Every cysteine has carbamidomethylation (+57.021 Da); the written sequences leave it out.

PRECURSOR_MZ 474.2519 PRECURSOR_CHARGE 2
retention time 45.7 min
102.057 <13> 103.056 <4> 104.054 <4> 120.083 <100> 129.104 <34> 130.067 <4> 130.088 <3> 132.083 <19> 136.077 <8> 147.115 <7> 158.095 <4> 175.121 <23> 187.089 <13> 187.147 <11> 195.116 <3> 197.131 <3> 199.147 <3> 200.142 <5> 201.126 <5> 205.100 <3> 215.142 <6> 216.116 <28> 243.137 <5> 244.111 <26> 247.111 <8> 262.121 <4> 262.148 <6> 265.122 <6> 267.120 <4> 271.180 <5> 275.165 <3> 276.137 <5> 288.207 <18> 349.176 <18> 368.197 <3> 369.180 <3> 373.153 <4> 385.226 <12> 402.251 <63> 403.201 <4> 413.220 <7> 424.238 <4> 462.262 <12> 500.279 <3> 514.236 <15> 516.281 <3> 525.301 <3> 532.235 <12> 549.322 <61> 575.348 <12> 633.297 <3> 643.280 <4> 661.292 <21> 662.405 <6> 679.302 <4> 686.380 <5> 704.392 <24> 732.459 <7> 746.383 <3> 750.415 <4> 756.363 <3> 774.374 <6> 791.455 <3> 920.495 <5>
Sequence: GWEIISDK
Match confidence: almost certain, 99%
PTMs: none | Error: +14.0 ppm | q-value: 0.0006 | Observed mass: 946.489 Da | Stretches of unproven order: G1-W2, S6-D7
Assignments: y1-H2O (129.104) | a2 (216.116) | b2 (244.111) | y6 (704.392) | y3 (349.176) | Imm-E (102.057) | y4 (462.262) | y5 (575.348) | y1 (147.115) | y6-H2O (686.380) | b3 (373.153) | y1-NH3 (130.088)

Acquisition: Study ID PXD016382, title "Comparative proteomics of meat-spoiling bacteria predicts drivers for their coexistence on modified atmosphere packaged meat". Sample conditions: material: bacterial cells; medium: meat simulation medium; time: exponential growth phase. Proteins were digested with trypsin. The instrument was Q Exactive HF-X, and the fragmentation method was HCD.